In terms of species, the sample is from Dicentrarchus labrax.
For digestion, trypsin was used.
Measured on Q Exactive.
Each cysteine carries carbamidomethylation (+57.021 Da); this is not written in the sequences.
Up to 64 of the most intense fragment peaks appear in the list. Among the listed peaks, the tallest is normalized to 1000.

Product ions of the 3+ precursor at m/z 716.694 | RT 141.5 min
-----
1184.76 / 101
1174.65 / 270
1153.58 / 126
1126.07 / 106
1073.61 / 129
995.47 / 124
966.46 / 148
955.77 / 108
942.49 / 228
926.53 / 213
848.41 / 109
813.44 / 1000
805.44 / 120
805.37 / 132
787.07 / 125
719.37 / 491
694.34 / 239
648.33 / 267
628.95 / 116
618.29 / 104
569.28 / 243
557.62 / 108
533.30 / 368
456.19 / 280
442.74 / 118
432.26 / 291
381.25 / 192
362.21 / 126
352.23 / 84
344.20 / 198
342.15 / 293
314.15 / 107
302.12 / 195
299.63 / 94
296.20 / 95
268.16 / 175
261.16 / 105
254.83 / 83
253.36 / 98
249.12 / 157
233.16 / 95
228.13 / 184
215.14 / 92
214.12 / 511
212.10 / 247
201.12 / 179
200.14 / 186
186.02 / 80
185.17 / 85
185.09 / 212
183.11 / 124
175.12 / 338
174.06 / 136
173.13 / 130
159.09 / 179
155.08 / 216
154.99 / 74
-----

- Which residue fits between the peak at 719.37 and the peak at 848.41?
  They sit 129.04 apart, and that matches glutamate (E) (residue mass 129.04).

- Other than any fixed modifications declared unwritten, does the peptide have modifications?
  No, none.

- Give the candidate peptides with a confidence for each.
    PGLLLGDEFPNFEADTTVGR (confidence 99%)

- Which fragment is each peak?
  y1 +R = 175.12, y4 +TVG = 432.26, y5 +T = 533.30, y6 +D = 648.33, y7 +A = 719.37, y8 +E = 848.41, y9 +F = 995.47, b2 +PG = 155.08, b3 +L = 268.16, b4 +L = 381.25, b9 = 942.49, b11 +PN = 1153.58

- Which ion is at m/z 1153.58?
  Ion b11 is the peak at m/z 1153.58: the first 11 residues (PGLLLGDEFPN), charge 1+.

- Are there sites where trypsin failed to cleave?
  Zero missed sites.

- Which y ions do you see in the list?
  y1, y4, y5, y6, y7, y8 and y9.